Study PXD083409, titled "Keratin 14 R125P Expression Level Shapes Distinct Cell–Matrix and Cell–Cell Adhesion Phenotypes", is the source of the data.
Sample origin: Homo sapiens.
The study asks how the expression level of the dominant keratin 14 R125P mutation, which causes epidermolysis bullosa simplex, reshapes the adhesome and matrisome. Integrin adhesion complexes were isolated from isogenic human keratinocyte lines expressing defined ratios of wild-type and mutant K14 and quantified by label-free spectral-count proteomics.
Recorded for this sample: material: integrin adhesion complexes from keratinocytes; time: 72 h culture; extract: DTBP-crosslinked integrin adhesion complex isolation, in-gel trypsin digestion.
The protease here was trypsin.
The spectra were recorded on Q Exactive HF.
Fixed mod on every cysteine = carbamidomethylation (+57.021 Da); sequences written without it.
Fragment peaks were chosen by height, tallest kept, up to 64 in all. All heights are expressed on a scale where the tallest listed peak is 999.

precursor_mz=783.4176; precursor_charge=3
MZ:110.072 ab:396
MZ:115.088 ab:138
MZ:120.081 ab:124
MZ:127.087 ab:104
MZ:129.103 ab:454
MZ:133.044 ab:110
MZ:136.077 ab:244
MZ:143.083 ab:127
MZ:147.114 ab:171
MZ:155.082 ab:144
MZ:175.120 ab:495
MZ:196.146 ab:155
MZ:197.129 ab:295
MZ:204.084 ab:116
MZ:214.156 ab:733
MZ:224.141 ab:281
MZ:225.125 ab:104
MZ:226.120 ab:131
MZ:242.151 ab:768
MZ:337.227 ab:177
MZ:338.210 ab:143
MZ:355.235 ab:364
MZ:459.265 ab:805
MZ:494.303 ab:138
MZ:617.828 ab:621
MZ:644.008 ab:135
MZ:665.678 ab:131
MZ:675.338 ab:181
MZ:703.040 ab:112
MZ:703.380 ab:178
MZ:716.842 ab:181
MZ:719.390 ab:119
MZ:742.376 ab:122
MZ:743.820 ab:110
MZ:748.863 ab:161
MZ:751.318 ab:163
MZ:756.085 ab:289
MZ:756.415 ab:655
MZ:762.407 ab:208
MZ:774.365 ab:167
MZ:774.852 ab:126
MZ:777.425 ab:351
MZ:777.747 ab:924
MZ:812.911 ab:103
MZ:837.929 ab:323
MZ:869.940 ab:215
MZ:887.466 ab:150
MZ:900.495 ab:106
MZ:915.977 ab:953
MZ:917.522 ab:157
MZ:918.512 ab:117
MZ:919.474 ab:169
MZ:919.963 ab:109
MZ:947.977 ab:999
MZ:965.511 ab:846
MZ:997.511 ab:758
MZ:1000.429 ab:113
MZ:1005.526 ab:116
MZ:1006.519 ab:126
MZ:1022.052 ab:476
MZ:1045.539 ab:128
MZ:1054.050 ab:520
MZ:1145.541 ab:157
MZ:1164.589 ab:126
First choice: QLIVGVNKM(ox)DSTEPPYSQK(me3)R, likely, 80% / something else, unlikely, 20%
Measured neutral mass: 2347.231 Da
Peak assignments: y1 at 175.12, y7 at 917.52, y7++ at 459.27, y10++ at 617.83, y11++ at 675.34, y12++ at 748.86, y13++ at 812.91, y14++ at 869.94, y15++ at 919.47, y16++ at 947.98, y17++ at 997.51, y18++ at 1054.05, y18+++ at 703.04, b2 at 242.15, b3 at 355.24, y7-NH3 at 900.50, y14-CH4SO++ at 837.93, y15-CH4SO++ at 887.47, y16-CH4SO++ at 915.98, y17-CH4SO++ at 965.51, y18-CH4SO++ at 1022.05, y18-NH3++ at 1045.54, b2-H2O at 224.14, b2-NH3 at 225.13, b3-H2O at 337.23, b3-NH3 at 338.21, b5-NH3 at 494.30, a2 at 214.16, precursor-H2O+++ at 777.43, precursor-NH3+++ at 777.75, immonium Y at 136.08, y18+++ isotope at 703.38